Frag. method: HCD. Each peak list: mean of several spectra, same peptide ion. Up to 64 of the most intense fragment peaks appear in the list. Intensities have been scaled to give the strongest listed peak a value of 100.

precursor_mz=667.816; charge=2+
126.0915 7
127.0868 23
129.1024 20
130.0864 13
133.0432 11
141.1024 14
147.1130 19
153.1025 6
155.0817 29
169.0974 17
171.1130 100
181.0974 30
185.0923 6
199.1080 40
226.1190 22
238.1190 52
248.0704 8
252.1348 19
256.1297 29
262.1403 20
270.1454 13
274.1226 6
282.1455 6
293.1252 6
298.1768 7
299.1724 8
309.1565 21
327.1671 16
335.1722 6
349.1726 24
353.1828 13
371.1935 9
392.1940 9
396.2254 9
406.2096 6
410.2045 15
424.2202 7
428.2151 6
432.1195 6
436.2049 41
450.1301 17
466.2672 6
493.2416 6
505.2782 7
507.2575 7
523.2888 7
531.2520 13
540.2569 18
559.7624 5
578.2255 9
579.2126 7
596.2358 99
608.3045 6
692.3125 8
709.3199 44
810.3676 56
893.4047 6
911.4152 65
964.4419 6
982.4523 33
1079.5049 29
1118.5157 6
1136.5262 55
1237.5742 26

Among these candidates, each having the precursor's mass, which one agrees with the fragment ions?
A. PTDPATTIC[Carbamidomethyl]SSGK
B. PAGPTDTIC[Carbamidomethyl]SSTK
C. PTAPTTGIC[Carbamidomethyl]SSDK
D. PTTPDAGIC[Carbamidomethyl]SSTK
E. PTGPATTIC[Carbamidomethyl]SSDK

E.

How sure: 99%
Matched peaks: y1 147.11; y2 262.14; y3 349.17; y4 436.20; y5 596.24; y6 709.32; y7 810.37; y8 911.42; y9 982.45; y10 1079.50; y10^2+ 540.26; y11 1136.53; y12 1237.57; b2 199.11; b3 256.13; b4 353.18; b5 424.22; y1-18 129.10; y1-17 130.09; y5-18 578.23; y5-17 579.21; y8-18 893.40; y9-18 964.44; y10-18^2+ 531.25; y11-18 1118.52; y11-18^2+ 559.76; b2-18 181.10; b3-18 238.12; b4-18 335.17; b5-18 406.21; b6-18 507.26; b7-18 608.30; a2 171.11; a5 396.23; internal-GP-28 127.09; internal-PA-28 141.10; internal-GP 155.08; internal-PA 169.10; internal-GPA 226.12; internal-C[Carbamidomethyl]S 248.07; internal-PAT-18 252.13; internal-PAT 270.15; internal-IC[Carbamidomethyl] 274.12; internal-TGPA 327.17; internal-PATT 371.19; internal-C[Carbamidomethyl]SSD 450.13; imm(C(cam)) 133.04